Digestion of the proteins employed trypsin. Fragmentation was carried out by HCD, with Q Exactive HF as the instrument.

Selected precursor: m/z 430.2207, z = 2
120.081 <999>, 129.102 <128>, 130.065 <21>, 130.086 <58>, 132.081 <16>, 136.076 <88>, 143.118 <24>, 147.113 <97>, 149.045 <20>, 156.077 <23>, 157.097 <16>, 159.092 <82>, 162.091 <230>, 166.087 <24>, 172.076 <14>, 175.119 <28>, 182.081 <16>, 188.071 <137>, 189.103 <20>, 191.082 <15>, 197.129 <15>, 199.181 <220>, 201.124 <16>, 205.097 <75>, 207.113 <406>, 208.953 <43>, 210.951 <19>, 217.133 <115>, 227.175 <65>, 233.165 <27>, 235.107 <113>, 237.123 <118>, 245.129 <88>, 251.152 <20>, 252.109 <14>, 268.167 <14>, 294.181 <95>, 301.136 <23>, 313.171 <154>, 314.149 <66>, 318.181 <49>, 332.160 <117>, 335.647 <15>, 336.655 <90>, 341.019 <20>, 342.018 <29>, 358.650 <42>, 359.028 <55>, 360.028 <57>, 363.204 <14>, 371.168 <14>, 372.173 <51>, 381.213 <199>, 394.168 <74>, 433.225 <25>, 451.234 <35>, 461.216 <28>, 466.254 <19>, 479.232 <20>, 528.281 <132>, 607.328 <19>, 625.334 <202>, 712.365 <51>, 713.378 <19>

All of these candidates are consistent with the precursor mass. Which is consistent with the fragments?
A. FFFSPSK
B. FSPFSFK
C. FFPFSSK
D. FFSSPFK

Option B. Matches (b and y ions) = 2 for A, 10 for B, 2 for C and 3 for D.

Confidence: firm
Assignments:
| m/z | ion |
|---|---|
| 120.081 | F immonium |
| 129.102 | y1-H2O |
| 130.086 | y1-NH3 |
| 147.113 | y1 |
| 207.113 | a2 |
| 217.133 | internal-PF-CO |
| 235.107 | b2 |
| 245.129 | internal-PF |
| 294.181 | y2 |
| 313.171 | y5^2 |
| 314.149 | b3-H2O |
| 332.160 | b3 |
| 363.204 | y3-H2O |
| 381.213 | y3 |
| 451.234 | a4 |
| 461.216 | b4-H2O |
| 479.232 | b4 |
| 528.281 | y4 |
| 607.328 | y5-H2O |
| 625.334 | y5 |
| 712.365 | y6 |